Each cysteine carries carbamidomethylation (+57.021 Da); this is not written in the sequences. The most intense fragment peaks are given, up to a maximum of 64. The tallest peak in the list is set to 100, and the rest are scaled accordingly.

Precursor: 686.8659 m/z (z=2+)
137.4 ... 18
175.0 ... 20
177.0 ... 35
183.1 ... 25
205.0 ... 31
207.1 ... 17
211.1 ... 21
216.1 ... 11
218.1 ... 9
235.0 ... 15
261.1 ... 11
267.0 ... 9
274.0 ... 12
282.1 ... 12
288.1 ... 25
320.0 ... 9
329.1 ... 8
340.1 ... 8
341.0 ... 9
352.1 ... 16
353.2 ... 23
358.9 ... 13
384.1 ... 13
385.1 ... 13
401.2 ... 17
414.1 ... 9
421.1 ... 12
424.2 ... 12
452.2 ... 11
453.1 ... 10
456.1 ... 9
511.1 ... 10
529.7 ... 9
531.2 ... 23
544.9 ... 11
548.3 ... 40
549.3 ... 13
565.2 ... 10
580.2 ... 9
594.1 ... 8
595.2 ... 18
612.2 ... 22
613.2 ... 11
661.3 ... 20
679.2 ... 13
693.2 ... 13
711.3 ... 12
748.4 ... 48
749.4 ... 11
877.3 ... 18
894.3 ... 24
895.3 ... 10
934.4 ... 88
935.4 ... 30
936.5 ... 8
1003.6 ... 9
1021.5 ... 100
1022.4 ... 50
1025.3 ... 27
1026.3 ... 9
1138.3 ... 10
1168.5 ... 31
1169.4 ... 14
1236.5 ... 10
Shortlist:
1. GFFSGESLFLLR (99%)
Theoretical neutral mass: 1371.7187 Da | Precursor error: -1.0 ppm | Intensity explained: 52% | Backbone bonds with an ion: 10 of 11 | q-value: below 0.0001 | Measured neutral mass: 1371.717 Da | Order not shown by the fragments: G1-F2
Annotated peaks: {"175.0": "y1", "288.1": "y2", "401.2": "y3", "548.3": "y4", "661.3": "y5", "748.4": "y6", "877.3": "y7", "934.4": "y8", "1021.5": "y9", "1168.5": "y10", "205.0": "b2", "352.1": "b3", "421.1": "b4-H2O", "177.0": "a2", "549.3": "y4 isotope", "749.4": "y6 isotope", "935.4": "y8 isotope", "1022.4": "y9 isotope", "1169.4": "y10 isotope"}

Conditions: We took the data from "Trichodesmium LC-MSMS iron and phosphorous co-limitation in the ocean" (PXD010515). The material is from Trichodesmium erythraeum IMS101. Recorded for this sample: strain: IMS101. The peptides result from digestion with trypsin. What were the spectra measured on? Orbitrap Fusion. Low-resolution MS/MS; allow 0.5 m/z on fragment masses.